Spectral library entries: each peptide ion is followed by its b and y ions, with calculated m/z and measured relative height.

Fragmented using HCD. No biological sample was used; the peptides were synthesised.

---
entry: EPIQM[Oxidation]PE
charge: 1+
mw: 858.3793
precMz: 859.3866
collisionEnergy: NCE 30
data:
  245.113: 1000  # y(2)+
  392.149: 771  # y(3)+
  615.281: 583  # b(5)+
  468.245: 396  # b(4)+
  520.207: 250  # y(4)+
  227.103: 146  # b(2)+

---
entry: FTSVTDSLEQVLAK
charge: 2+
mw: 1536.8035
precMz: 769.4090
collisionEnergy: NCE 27
data:
  1103.594: 1000  # y(10)+
  1289.695: 440  # y(12)+
  1002.547: 390  # y(9)+
  249.123: 280  # b(2)+
  887.520: 250  # y(8)+
  687.404: 170  # y(6)+
  1202.663: 170  # y(11)+
  218.150: 150  # y(2)+
  331.234: 150  # y(3)+
  800.488: 120  # y(7)+
  147.113: 90  # y(1)+
  336.155: 90  # b(3)+
  558.361: 80  # y(5)+
  430.302: 70  # y(4)+
  435.224: 50  # b(4)+
  536.271: 50  # b(5)+
  1390.742: 40  # y(13)+
  552.301: 30  # y(10)++
  651.298: 30  # b(6)+
  601.835: 20  # y(11)++
  645.351: 20  # y(12)++
  695.875: 20  # y(13)++
  1207.584: 20  # b(11)+
  1320.668: 20  # b(12)+
  851.415: 10  # b(8)+
  1108.516: 10  # b(10)+

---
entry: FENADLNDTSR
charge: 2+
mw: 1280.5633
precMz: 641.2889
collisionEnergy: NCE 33
data:
  1005.460: 1000  # y(9)+
  277.118: 940  # b(2)+
  820.380: 840  # y(7)+
  705.353: 780  # y(6)+
  592.269: 610  # y(5)+
  363.199: 490  # y(3)+
  891.417: 450  # y(8)+
  391.161: 350  # b(3)+
  478.226: 230  # y(4)+
  175.119: 120  # y(1)+
  1134.502: 120  # y(10)+
  262.151: 110  # y(2)+
  462.198: 90  # b(4)+
  577.225: 50  # b(5)+
  804.352: 20  # b(7)+
  353.180: 10  # y(6)++

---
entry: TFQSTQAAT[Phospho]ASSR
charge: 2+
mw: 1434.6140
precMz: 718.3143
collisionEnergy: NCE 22
data:
  594.256: 1000  # y(11)++
  1059.447: 790  # y(10)+
  743.308: 570  # y(7)+
  349.183: 430  # y(3)+
  377.182: 340  # b(3)+
  972.415: 340  # y(9)+
  672.271: 320  # y(6)+
  249.123: 300  # b(2)+
  601.234: 250  # y(5)+
  764.357: 250  # b(7)+
  262.151: 240  # y(2)+
  871.367: 200  # y(8)+
  693.320: 190  # b(6)+
  1187.505: 170  # y(11)+
  835.394: 150  # b(8)+
  1174.478: 140  # b(11)+
  667.790: 130  # y(12)++
  420.220: 120  # y(4)+
  464.214: 120  # b(4)+
  1087.446: 60  # b(10)+

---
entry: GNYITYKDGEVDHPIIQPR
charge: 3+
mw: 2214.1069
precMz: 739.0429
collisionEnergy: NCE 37
data:
  723.451: 1000  # y(6)+
  860.510: 380  # y(7)+
  172.072: 280  # b(2)+
  335.135: 270  # b(3)+
  513.314: 190  # y(4)+
  272.172: 130  # y(2)+
  975.537: 130  # y(8)+
  175.119: 110  # y(1)+
  752.399: 110  # y(13)++
  1260.670: 110  # y(11)+
  626.398: 100  # y(5)+
  1375.696: 100  # y(12)+
  400.230: 90  # y(3)+
  688.352: 80  # y(12)++
  884.455: 70  # y(15)++
  362.229: 60  # y(6)++
  630.838: 60  # y(11)++
  1074.605: 60  # y(9)+
  430.759: 50  # y(7)++
  833.931: 40  # y(14)++
  712.330: 20  # b(6)+
  1141.516: 20  # b(10)+

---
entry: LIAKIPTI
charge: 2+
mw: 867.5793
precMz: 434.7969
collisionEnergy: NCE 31
data:
  330.202: 1000  # y(3)+
  642.419: 300  # y(6)+
  426.307: 250  # b(4)+
  132.102: 200  # y(1)+
  227.175: 160  # b(2)+
  443.286: 140  # y(4)+
  298.213: 130  # b(3)+
  233.150: 120  # y(2)+
  539.392: 80  # b(5)+
  571.381: 40  # y(5)+
  737.492: 40  # b(7)+

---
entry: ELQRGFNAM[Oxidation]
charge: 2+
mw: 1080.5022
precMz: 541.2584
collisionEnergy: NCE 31
data:
  166.053: 1000  # y(1)+
  237.090: 540  # y(2)+
  916.464: 410  # b(8)+
  845.426: 400  # b(7)+
  731.383: 200  # b(6)+
  839.383: 200  # y(7)+
  527.294: 150  # b(4)+
  351.133: 110  # y(3)+
  711.324: 90  # y(6)+
  243.134: 80  # b(2)+
  458.735: 40  # b(8)++
  584.315: 40  # b(5)+
  423.217: 30  # b(7)++

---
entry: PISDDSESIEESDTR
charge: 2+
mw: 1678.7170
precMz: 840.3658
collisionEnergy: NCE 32
data:
  1469.587: 1000  # y(13)+
  276.167: 694  # y(2)+
  211.144: 388  # b(2)+
  936.427: 367  # y(8)+
  1152.501: 367  # y(10)+
  736.311: 306  # y(6)+
  1065.469: 224  # y(9)+
  1267.528: 224  # y(11)+
  1382.555: 224  # y(12)+
  607.268: 184  # y(5)+
  849.395: 184  # y(7)+
  175.119: 122  # y(1)+
  298.176: 122  # b(3)+
  413.203: 122  # b(4)+
  1582.672: 122  # y(14)+
  478.226: 102  # y(4)+
  528.230: 102  # b(5)+
  391.194: 41  # y(3)+
  744.305: 41  # b(7)+
  1404.565: 41  # b(13)+

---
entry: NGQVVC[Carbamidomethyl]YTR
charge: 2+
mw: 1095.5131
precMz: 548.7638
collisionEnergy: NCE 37
data:
  698.329: 1000  # y(5)+
  797.397: 790  # y(6)+
  599.261: 660  # y(4)+
  300.130: 380  # b(3)+
  172.072: 240  # b(2)+
  175.119: 200  # y(1)+
  439.230: 140  # y(3)+
  276.167: 110  # y(2)+
  925.456: 110  # y(7)+
  399.199: 60  # b(4)+
  982.477: 50  # y(8)+
  349.668: 20  # y(5)++

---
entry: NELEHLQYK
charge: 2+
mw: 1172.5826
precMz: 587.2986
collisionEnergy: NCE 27
data:
  930.504: 1000  # y(7)+
  244.093: 929  # b(2)+
  817.420: 786  # y(6)+
  688.378: 643  # y(5)+
  465.756: 500  # y(7)++
  310.176: 357  # y(2)+
  357.177: 357  # b(3)+
  551.319: 286  # y(4)+
  864.421: 286  # b(7)+
  147.113: 214  # y(1)+
  438.235: 214  # y(3)+
  530.277: 214  # y(8)++
  486.219: 143  # b(4)+
  623.278: 143  # b(5)+
  736.362: 143  # b(6)+
  1027.484: 143  # b(8)+

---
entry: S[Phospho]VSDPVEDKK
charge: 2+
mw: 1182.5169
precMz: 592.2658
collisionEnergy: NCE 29
data:
  715.398: 1000  # y(6)+
  917.457: 380  # y(8)+
  275.208: 300  # y(2)+
  147.113: 140  # y(1)+
  830.425: 140  # y(7)+
  459.232: 120  # y(8)++
  358.203: 100  # y(6)++
  267.074: 80  # b(2)+
  519.277: 80  # y(4)+
  390.235: 70  # y(3)+
  469.133: 40  # b(4)+
  354.106: 30  # b(3)+
  415.716: 30  # y(7)++
  508.767: 30  # y(9)++
  618.346: 30  # y(5)+

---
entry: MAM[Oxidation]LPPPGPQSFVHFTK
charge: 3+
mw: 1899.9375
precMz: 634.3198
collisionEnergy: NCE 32
data:
  719.878: 1000  # y(13)++
  671.351: 830  # y(12)++
  350.120: 590  # b(3)+
  622.825: 270  # y(11)++
  1244.642: 180  # y(11)+
  463.204: 140  # b(4)+
  532.288: 140  # y(4)+
  865.457: 130  # y(7)+
  203.085: 120  # b(2)+
  248.160: 120  # y(2)+
  395.229: 120  # y(3)+
  560.257: 120  # b(5)+
  545.788: 110  # y(9)++
  1341.695: 90  # y(12)+
  1147.589: 70  # y(10)+
  574.298: 60  # y(10)++
  631.356: 60  # y(5)+
  147.113: 50  # y(1)+
  657.310: 40  # b(6)+
  776.420: 40  # y(14)++
  778.425: 40  # y(6)+
  811.384: 40  # b(8)+
  1090.568: 40  # y(9)+
  993.515: 30  # y(8)+
  1438.748: 20  # y(13)+
  316.182: 10  # y(5)++
  433.232: 10  # y(7)++

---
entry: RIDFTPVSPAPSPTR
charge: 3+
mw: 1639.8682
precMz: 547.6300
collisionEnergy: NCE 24
data:
  557.304: 1000  # y(5)+
  725.394: 720  # y(7)+
  363.201: 670  # y(7)++
  916.489: 510  # b(8)+
  633.336: 500  # b(5)+
  829.457: 490  # b(7)+
  406.717: 430  # y(8)++
  812.426: 340  # y(8)+
  279.156: 320  # y(5)++
  458.748: 250  # b(8)++
  365.698: 230  # b(6)++
  628.341: 140  # y(6)+
  415.232: 90  # b(7)++
  504.777: 90  # y(10)++
  507.274: 90  # b(9)++
  1084.579: 70  # b(10)+
  542.793: 50  # b(10)++
  314.674: 40  # y(6)++
  373.219: 40  # y(3)+
  460.251: 40  # y(4)+
  532.288: 40  # b(4)+
  317.171: 30  # b(5)++
  385.219: 20  # b(3)+
  911.495: 20  # y(9)+
  1008.547: 10  # y(10)+

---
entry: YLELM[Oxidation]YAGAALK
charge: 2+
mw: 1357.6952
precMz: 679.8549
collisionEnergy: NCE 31
data:
  277.155: 1000  # b(2)+
  693.393: 760  # y(7)+
  1082.555: 730  # y(10)+
  840.428: 610  # y(8)+
  953.512: 540  # y(9)+
  406.197: 530  # b(3)+
  459.293: 410  # y(5)+
  530.330: 390  # y(6)+
  147.113: 210  # y(1)+
  260.197: 150  # y(2)+
  477.260: 150  # y(9)++
  331.234: 140  # y(3)+
  519.281: 100  # b(4)+
  420.718: 90  # y(8)++
  402.271: 70  # y(4)+
  1195.639: 70  # y(11)+
  598.323: 60  # y(11)++
  666.317: 60  # b(5)+
  900.417: 20  # b(7)+
  1028.476: 20  # b(9)+